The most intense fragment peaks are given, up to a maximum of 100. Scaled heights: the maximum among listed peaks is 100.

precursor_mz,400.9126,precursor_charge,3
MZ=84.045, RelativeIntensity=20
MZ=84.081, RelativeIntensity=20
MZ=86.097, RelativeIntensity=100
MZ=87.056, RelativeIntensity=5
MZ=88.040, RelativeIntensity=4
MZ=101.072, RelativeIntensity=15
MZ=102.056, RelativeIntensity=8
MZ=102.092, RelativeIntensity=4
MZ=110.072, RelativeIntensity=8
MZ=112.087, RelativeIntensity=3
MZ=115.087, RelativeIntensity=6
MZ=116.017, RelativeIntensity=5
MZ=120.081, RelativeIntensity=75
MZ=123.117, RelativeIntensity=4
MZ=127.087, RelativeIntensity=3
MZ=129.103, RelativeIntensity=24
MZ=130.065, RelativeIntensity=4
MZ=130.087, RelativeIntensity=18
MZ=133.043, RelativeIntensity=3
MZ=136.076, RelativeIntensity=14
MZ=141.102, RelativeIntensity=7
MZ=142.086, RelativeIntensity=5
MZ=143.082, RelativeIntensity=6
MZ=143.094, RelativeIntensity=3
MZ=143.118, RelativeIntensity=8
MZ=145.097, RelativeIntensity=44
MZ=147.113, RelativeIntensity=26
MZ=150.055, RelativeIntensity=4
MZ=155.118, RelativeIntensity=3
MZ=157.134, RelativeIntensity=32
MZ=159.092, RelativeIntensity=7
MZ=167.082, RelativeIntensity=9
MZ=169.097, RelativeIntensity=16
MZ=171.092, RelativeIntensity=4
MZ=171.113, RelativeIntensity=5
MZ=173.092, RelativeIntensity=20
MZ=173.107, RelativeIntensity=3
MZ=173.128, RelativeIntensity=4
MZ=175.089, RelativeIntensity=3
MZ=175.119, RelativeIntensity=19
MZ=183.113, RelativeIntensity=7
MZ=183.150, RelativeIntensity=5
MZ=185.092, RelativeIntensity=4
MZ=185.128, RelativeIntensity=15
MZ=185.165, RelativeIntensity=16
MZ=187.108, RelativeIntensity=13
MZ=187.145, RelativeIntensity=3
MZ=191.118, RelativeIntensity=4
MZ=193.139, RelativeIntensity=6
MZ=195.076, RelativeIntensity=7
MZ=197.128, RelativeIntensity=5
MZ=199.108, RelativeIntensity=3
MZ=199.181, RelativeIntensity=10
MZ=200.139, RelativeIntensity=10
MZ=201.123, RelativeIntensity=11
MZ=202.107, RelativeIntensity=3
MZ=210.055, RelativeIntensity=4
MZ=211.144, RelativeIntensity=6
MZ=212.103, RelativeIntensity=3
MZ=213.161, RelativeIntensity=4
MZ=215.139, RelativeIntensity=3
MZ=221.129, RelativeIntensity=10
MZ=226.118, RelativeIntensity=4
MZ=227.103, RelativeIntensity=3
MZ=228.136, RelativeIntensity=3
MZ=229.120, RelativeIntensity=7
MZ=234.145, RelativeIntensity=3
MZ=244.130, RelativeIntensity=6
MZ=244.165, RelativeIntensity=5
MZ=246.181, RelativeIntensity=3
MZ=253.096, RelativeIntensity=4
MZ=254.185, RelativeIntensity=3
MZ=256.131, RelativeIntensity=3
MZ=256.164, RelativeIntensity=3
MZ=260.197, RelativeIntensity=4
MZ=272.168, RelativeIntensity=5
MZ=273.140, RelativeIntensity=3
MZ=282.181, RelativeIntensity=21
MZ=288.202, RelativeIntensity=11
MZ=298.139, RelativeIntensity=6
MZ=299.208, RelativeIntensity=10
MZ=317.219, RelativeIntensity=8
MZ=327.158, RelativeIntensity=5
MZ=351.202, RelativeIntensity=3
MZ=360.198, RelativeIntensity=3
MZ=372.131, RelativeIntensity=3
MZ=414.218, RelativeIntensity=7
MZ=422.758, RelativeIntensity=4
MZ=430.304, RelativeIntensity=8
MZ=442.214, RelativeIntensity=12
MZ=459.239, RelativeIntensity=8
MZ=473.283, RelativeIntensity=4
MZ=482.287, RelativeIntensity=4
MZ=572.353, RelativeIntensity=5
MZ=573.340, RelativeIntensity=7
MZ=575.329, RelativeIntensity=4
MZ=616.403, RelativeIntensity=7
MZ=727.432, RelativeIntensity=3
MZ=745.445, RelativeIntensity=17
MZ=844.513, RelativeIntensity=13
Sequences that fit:
#1 TAALVEK(cm)LGIK (confidence 75%)
#2 none of these (confidence 25%)
Observed mass: 1199.716 Da
Ion assignments:
84.045	imm(E-18)
84.081	imm(K-17)
86.097	imm(L/I)
102.056	imm(E)
129.103	y_1-18
130.087	y_1-17
145.097	a_2
147.113	y_1
173.092	b_2
226.118	b_3-18
244.130	b_3
256.164	int(AAL)
260.197	y_2
299.208	y_3-18
317.219	y_3
422.758	y_7^2
430.304	y_4
616.403	y_5
727.432	y_6-18
745.445	y_6
844.513	y_7

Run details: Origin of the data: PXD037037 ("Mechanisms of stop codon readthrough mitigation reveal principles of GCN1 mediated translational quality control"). Organisms in this study: Caenorhabditis elegans and Homo sapiens. The protease here was trypsin. Setup: Q Exactive HF, HCD.